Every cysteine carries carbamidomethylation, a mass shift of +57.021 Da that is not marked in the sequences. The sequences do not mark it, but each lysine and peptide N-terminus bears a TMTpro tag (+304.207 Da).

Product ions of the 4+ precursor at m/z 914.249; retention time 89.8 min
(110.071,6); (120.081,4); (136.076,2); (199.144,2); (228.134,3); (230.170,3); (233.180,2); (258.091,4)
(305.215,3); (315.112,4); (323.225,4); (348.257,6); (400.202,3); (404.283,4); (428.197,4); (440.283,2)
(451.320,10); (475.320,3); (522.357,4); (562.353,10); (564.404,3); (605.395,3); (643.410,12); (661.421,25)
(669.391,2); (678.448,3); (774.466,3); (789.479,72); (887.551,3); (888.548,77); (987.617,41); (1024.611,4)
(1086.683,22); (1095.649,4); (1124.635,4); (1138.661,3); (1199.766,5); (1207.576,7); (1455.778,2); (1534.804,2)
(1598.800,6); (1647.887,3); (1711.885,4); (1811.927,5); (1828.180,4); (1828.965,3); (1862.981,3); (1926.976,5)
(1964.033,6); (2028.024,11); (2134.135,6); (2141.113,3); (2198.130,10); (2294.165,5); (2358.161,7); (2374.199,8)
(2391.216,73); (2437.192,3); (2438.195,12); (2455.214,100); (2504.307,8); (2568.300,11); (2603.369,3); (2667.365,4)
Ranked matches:
- VASVQVVVIPCGITNTLSEEDREALM[Oxidation]AK - 99%
Modifications: oxidation on M26
Calculated mass: 3652.9665 Da
Explained intensity: 88%
Bond coverage: 20 of 27
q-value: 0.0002
Fragment assignments: {"internal VV": 199.14, "internal VQ": 228.13, "internal PC": 258.09, "intact tag": 305.22, "internal PCG": 315.11, "b1": 404.28, "internal IPCG": 428.20, "y1": 451.32, "b2": 475.32, "y2": 522.36, "b3": 562.35, "y3-CH4SO": 605.40, "b4-H2O": 643.41, "b4": 661.42, "y3": 669.39, "b5": 789.48, "b6": 888.55, "b7": 987.62, "b8": 1086.68, "y7": 1138.66, "b9": 1199.77, "y11-CH4SO": 1534.80, "y11": 1598.80, "y12-CH4SO": 1647.89, "y12": 1711.89, "y14-CH4SO": 1862.98, "y14": 1926.98, "y15-CH4SO": 1964.03, "y15": 2028.02, "y17-CH4SO": 2134.14, "y16": 2141.11, "y17": 2198.13, "y18-CH4SO": 2294.17, "y18": 2358.16, "y19-CH4SO": 2391.22, "y19-H2O": 2437.19, "y19-NH3": 2438.20, "y19": 2455.21, "y20-CH4SO": 2504.31, "y20": 2568.30, "y21-CH4SO": 2603.37, "y21": 2667.37}

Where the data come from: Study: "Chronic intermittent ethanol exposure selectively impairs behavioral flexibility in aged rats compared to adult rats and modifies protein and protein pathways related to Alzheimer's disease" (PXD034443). Sample species: Rattus norvegicus. For digestion, trypsin was used. MS/MS acquired on Q Exactive HF.